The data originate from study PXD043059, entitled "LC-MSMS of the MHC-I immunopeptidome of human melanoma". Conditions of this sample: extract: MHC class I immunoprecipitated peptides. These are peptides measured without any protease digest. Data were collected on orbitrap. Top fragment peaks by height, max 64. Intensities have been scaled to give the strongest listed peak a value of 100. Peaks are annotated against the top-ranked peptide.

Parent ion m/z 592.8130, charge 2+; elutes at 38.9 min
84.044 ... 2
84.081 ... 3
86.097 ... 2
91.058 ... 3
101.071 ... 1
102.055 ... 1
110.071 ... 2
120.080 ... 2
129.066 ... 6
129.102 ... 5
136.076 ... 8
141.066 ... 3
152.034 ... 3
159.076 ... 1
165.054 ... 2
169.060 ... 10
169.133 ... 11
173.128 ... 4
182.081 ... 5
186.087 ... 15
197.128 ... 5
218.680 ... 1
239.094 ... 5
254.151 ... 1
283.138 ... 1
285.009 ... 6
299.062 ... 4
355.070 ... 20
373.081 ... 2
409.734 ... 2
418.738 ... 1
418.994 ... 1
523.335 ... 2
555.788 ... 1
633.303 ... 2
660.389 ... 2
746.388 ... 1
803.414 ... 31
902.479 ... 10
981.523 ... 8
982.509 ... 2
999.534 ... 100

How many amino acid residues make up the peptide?
Residue count: 11.

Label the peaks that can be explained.
y1+ +Y at 182.08, y5+ at 633.30, y6+ +L at 746.39, y7+ +G at 803.41, y8+ +V at 902.48, y9+ +P at 999.53, b2+ +GQ at 186.09, b3+ +P at 283.14, y9-H2O+ at 981.52, y9-NH3+ at 982.51, y10-NH3++ at 555.79, b2-NH3+ at 169.06, internal TG-H2O at 141.07, internal TG at 159.08, internal PV-CO at 169.13, internal PV at 197.13, internal PVG at 254.15, internal PVGLR at 523.34, internal PVGLRH at 660.39, Q-NH3 immonium at 84.04, L/I immonium at 86.10, Q immonium at 101.07, H immonium at 110.07, Y immonium at 136.08

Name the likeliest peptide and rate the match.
{"GQPVGLRHTGY": "99%"}